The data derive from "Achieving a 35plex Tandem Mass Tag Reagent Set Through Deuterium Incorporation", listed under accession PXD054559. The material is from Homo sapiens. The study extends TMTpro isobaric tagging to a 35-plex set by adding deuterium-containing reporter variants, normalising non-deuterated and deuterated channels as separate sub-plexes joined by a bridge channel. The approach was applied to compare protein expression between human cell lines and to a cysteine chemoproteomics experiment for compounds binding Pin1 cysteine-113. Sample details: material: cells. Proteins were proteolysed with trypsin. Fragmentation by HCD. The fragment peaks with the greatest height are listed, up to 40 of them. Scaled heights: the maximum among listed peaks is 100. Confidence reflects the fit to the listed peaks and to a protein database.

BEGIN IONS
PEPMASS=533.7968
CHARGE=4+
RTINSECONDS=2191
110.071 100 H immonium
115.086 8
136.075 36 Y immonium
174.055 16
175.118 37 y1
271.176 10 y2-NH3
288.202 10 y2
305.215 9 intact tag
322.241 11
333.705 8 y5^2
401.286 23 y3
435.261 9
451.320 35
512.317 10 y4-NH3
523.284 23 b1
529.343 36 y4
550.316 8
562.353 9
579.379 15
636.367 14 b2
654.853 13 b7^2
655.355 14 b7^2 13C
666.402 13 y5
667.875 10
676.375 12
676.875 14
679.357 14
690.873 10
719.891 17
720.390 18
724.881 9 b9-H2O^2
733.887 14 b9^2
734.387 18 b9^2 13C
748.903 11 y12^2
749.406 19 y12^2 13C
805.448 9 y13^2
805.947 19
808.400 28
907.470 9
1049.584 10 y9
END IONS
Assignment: [+304.2071]-W[+31.9898]LYQRPQASHQLLR
Confidence: 0.90
Mass error: -1.4 ppm
Bonds covered: 9 of 13
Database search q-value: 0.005
Protein: Uroporphyrinogen decarboxylase (UROD, P06132)
Taxon: Homo sapiens